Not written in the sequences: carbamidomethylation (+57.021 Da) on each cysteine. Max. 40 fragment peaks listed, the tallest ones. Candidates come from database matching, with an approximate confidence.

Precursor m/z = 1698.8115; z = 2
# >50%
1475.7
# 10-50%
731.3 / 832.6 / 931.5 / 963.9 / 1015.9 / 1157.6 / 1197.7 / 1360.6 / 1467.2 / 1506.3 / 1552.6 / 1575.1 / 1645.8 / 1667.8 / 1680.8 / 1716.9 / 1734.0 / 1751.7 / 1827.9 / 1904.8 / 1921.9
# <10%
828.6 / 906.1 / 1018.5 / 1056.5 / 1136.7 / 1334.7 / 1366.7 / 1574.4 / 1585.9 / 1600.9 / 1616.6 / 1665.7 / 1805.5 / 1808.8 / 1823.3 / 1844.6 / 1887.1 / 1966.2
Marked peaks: 731.3 [y_7+]; 832.6 [y_8+]; 1015.9 [y_19++]; 1018.5 [b_9-NH3+]; 1136.7 [b_10+]; 1197.7 [y_11+]; 1360.6 [y_12+]; 1366.7 [b_12+]; 1475.7 [y_13+]; 1552.6 [b_14+]; 1645.8 [y_15+]; 1680.8 [b_15+]; 1716.9 [y_16+]; 1734.0 [b_16-H2O+]; 1751.7 [b_16+]; 1827.9 [y_17-NH3+]; 1904.8 [b_18-NH3+]; 1921.9 [b_18+]
Best candidate: INEAFIEM[Oxidation]ATTEDAQAAVDYYTTTPALVFGK (0.90)
Mods: oxidation on M8; Chemical formula: C152H230N34O52S; Calculated mass: 3395.6119 Da; Precursor error: -1.0 ppm; Share of listed intensity explained: 64%; Cleavages seen: 10 of 30; Protein: Matrin-3 (MATR3, P43243); Measured neutral mass: 3395.608 Da

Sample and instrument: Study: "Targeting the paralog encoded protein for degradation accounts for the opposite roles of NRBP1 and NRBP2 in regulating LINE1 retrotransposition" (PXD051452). This sample is of Homo sapiens origin. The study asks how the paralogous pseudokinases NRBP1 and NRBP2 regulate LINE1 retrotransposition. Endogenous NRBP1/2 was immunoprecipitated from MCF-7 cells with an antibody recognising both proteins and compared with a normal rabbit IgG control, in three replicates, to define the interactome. The peptides result from digestion with trypsin. Fragment m/z values are accurate only to about 0.5.